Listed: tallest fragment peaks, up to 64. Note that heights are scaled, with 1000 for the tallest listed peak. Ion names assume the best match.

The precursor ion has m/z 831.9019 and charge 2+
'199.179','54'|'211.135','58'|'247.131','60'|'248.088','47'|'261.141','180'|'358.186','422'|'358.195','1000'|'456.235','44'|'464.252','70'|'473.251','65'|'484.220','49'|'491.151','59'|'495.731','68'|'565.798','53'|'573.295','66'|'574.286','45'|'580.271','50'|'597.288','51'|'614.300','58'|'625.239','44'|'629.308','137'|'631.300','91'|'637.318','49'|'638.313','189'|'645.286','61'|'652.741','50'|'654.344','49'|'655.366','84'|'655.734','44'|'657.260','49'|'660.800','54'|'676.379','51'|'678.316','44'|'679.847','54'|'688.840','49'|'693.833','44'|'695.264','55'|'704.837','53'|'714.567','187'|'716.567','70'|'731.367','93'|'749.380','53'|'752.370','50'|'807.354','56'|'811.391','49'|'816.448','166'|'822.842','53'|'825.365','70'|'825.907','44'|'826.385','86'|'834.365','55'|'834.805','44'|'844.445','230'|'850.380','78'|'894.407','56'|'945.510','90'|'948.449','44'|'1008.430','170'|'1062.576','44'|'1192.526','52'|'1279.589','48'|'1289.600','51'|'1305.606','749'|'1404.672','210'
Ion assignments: y2 +LE at 261.14 | y3 +P at 358.20 | y6 +PSI at 655.37 | b10 at 1008.43 | b12 +PS at 1192.53 | b13 +I at 1305.61 | y7-H2O at 752.37 | y12-NH3^2 at 631.30 | b15-H2O^2 at 749.38
Matches: {"EAIAAGHDQDPSIPLE": "25%"}

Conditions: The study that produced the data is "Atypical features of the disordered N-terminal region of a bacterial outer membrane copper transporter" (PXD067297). Species sampled: Caulobacter vibrioides NA1000. Sample conditions: strain: NA1000; medium: PYE. The peptides result from digestion with trypsin. Instrument of acquisition: timsTOF Pro.